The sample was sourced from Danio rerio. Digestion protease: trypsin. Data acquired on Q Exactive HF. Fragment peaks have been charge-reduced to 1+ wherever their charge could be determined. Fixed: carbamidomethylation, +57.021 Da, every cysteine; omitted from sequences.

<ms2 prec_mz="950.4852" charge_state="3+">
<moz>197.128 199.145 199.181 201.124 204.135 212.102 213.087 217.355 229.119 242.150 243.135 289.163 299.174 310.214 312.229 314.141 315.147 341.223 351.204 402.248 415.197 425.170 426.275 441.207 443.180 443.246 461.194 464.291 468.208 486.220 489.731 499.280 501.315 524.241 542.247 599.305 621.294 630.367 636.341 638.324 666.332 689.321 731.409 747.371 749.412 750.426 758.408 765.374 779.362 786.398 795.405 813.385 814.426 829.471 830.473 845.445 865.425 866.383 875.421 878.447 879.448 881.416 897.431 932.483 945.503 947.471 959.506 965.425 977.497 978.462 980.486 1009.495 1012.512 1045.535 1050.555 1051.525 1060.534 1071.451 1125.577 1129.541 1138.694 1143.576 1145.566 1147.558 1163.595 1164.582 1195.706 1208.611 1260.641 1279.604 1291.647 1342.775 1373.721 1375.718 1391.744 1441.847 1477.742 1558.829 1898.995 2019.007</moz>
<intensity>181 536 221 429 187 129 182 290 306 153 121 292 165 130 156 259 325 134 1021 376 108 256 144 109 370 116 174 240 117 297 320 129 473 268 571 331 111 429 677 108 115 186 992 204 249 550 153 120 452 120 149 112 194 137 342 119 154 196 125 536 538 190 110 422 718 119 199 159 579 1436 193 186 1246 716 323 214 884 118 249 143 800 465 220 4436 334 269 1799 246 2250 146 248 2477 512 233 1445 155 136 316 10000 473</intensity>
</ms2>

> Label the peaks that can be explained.
289.163  y2 +NR
402.248  y3 +I
501.315  y4 +V
630.367  y5 +E
731.409  y6 +T
830.473  y7 +V
945.503  y8 +D
1060.534  y9 +D
1147.558  y10 +S
1260.641  y11 +I
1373.721  y12 +L
1558.829  y14 +GQ
1375.718  y25 2+
199.145  b2 +VV
312.229  b3 +I
426.275  b5 +GG
977.497  b10
1163.595  b11 +W
1291.647  b12 +Q
1129.541  y10-H2O
2019.007  y17-NH3
1009.495  y17-H2O 2+
959.506  b10-H2O
1145.566  b11-H2O
212.102  internal GGP
299.174  internal GQL

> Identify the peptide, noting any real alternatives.
1) VVIGGPGSFYWQGQLISDDVTEVINR (0.99)

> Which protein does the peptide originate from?
Integrin alpha V (itgav, Q3LTM3), residues 195 to 220.

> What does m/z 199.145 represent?
The identity of the m/z 199.145 peak is b2: the first 2 residues (VV), charge 1+.